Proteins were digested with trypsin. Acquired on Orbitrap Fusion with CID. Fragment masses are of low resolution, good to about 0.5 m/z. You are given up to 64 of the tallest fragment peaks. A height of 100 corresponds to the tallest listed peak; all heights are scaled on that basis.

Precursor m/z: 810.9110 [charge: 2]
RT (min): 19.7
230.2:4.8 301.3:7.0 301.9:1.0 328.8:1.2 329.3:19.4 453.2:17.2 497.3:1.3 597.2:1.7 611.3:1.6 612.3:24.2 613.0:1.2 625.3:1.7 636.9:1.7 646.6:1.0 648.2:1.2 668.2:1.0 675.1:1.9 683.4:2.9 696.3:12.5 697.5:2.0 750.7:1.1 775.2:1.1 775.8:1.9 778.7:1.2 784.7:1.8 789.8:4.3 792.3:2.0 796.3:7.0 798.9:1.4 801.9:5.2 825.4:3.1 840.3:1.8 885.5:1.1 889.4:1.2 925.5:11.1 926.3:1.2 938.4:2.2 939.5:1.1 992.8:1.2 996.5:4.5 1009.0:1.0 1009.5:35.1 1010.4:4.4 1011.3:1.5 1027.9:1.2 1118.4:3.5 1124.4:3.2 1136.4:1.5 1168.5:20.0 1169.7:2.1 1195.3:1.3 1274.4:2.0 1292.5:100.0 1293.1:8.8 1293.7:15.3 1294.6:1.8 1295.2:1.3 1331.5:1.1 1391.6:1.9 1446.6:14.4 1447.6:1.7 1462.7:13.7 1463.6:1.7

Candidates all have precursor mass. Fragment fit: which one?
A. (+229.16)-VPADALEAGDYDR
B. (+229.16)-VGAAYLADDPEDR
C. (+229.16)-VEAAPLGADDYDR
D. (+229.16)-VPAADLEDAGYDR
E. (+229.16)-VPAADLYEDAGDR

Chosen: A ((+229.16)-VPADALEAGDYDR).

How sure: very high, 99%
Matched peaks: y12 = 1292.5 | y9 = 1009.5 | b4 = 612.3 | b10 = 1168.5 | b1 = 329.3 | y3 = 453.2 | b12 = 1446.6 | y6 = 696.3 | b7 = 925.5 | b6 = 796.3 | a1 = 301.3 | precursor-H2O²⁺ = 801.9 | b8 = 996.5 | y9 13C = 1010.4 | y10 = 1124.4 | y7 = 825.4 | b5 = 683.4 | y8 = 938.4 | b10 13C = 1169.7 | b12 13C = 1447.6 | b7 13C = 926.3 | y8 13C = 939.5